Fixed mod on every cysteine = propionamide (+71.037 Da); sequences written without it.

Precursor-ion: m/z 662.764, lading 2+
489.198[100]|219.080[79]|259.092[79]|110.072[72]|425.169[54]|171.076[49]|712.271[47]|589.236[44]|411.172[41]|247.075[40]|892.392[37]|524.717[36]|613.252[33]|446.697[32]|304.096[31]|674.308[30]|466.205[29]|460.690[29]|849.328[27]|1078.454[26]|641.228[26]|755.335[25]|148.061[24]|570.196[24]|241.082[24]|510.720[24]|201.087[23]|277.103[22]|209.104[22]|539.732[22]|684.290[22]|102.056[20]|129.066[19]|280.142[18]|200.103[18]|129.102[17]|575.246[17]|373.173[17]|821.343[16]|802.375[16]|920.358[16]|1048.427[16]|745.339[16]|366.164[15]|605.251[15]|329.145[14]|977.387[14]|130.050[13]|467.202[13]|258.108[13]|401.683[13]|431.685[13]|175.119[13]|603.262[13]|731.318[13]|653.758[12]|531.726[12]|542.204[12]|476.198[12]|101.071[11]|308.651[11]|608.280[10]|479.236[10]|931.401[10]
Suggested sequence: DMGEHAAHAGAEE
Conf.: 0.99
Elemental formula: C52H77N17O22S | Calculated mass: 1323.5150 Da | Intensity explained: 73% | Backbone bonds with an ion: 12 of 12 | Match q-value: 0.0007 | Residues whose order the peaks leave open: none
Annotation:
101.071	int. AG-CO
102.056	Imm-E
110.072	Imm-H
129.066	int. AG
130.050	y1-H2O+
148.061	y1+
200.103	int. AGA
201.087	int. AE
209.104	int. HA
219.080	a2+
247.075	b2+
258.108	int. GAE
259.092	y2-H2O+
277.103	y2+
280.142	int. HAA
304.096	b3+
329.145	int. AGAE
425.169	b8++
446.697	y9++
460.690	b9++
476.198	y5+
489.198	b10++
524.717	b11++
539.732	y11++
542.204	a5+
570.196	b5+
589.236	b12++
605.251	y12++
613.252	y6+
641.228	b6+
653.758	precursor-H2O++
684.290	y7+
712.271	b7+
755.335	y8+
849.328	b8+
892.392	y9+
920.358	b9+
977.387	b10+
1048.427	b11+
1078.454	y11+

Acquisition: The enzyme used for digestion was trypsin. The instrument was Q Exactive.